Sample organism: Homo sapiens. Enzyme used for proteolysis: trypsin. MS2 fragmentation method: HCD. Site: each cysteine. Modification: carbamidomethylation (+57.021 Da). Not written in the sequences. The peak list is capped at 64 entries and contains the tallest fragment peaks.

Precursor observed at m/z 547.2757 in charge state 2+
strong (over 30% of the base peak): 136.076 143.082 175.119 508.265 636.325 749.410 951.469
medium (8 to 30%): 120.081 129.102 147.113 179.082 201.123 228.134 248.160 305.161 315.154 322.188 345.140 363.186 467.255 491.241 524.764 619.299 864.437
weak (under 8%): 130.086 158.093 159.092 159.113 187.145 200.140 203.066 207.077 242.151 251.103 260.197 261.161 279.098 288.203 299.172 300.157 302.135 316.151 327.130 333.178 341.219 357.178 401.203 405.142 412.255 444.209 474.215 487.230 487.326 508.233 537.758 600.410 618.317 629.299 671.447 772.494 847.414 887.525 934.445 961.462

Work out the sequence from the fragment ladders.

The precursor at m/z 547.2757 with charge 2+ has a neutral mass of 1092.537 Da.

y series, C-terminal end first, starting from the mass of water plus a proton (19.018):
y1 175.119: +156.101 = R
y2 322.188: +147.069 = F
y3 508.265: +186.077 = W
y4 636.325: +128.060 = Q
y5 749.410: +113.085 = L/I
y6 864.437: +115.027 = D
y7 951.469: +87.032 = S
From the final y ion to the whole peptide (MH+): 142.08 = tentatively A + A

b series from the N-terminal end, starting value H+ (1.007):
b 143.082: +142.075 = tentatively A + A
b 345.140: +202.058 = tentatively A + M, or D + S, order unknown

Together the steps give [gap 142.075]SDLQWFR, with each open stretch written as its mass. Leu and Ile weigh the same, so both are written L.

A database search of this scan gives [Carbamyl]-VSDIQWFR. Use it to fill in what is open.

142.075: [Carbamyl]-V, 142.074 by calculation
The whole peptide comes to 1092.535 Da, against 1092.537 measured.

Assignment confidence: confident, 99%
What each peak is: 951.47: y7, 749.41: y5, 175.12: y1, 636.33: y4, 143.08: b1, 508.27: y3, 864.44: y6, 322.19: y2, 619.30: y4-NH3, 120.08: immonium F, 305.16: y2-NH3, 491.24: y3-NH3, 345.14: b3, 327.13: b3-H2O, 158.09: y1-NH3, 618.32: y4-H2O, 357.18: int DIQ, 316.15: int SDI, 242.15: int IQ, 159.09: immonium W, 444.21: int SDIQ, 934.45: y7-NH3, 203.07: int SD, 847.41: y6-NH3